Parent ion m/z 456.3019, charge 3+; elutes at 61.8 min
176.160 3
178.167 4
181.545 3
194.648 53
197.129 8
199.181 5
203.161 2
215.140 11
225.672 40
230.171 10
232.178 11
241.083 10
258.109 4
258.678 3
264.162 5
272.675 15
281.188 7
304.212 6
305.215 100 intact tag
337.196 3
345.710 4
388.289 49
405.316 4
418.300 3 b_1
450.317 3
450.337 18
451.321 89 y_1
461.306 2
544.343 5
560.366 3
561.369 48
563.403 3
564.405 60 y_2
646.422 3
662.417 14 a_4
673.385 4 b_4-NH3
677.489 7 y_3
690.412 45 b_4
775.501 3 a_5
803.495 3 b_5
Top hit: (tmtpro)-IGQSLLK(tmtpro)
Confidence: tentative, 50%
Alternatives: AEGK(tmtpro)IIK(tmtpro) [speculative, 5%]
More than one peptide fits the precursor and some of the fragments.

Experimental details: Species: Mus musculus. Experimental condition: strain: Ts65Dn x B6C3F1 offspring; material: cerebral cortex synaptic fraction; extract: Triton-insoluble synaptic fraction. The enzyme used for digestion was trypsin. The instrument was Orbitrap Fusion.